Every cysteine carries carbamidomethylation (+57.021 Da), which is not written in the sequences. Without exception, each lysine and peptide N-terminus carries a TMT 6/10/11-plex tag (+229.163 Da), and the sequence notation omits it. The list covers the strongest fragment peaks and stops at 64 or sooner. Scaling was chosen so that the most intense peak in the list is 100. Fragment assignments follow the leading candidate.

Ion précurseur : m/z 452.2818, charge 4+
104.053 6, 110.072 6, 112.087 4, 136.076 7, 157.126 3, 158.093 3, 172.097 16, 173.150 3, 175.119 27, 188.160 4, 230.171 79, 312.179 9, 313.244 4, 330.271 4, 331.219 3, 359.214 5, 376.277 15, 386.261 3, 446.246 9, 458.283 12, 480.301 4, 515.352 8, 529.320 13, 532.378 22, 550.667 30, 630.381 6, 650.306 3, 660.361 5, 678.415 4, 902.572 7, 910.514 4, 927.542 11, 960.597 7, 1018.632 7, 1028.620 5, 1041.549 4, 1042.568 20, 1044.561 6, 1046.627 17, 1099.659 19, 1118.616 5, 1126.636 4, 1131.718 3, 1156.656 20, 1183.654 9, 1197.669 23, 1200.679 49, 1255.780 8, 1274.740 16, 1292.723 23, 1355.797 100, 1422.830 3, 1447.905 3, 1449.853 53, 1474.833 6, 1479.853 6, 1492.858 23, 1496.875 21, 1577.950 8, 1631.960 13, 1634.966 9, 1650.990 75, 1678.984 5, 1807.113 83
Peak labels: {"376.277": "y_1 +K", "532.378": "y_2 +R", "1447.905": "y_9", "359.214": "b_1 +E", "446.246": "b_2 +S", "902.572": "b_4 +VK", "480.301": "b_5++ +G", "1046.627": "b_6 +S", "1274.740": "b_8 +LD", "515.352": "y_2-NH3", "630.381": "y_3-NH3", "1028.620": "b_6-H2O", "331.219": "a_1", "1018.632": "a_6", "112.087": "imm. R-NH3", "230.171": "cleaved tag"}
Best match: ESVKGSLDRK
Conf.: fairly confident
Competing matches: nothing close
Modified residues: only the fixed ones
Elemental formula: C70[13C]12H143N18[15N]3O23
Theoretical neutral mass: 1805.0979 Da
Share of listed intensity explained: 21%
Bond coverage: 7 of 9
Source protein: DCN1-like protein 1 (DCUN1D1, Q96GG9)
Species: Homo sapiens
Measured neutral mass: 1805.098 Da
Stretches of unproven order: V3-K4, L7-D8

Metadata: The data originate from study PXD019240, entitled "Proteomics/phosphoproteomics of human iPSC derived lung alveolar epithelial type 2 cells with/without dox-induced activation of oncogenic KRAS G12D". The specimen is from Homo sapiens. Cleavage enzyme: trypsin. Data were collected on Q Exactive HF-X. Multiply charged fragments may be listed at their singly charged m/z, since the data were charge-deconvoluted.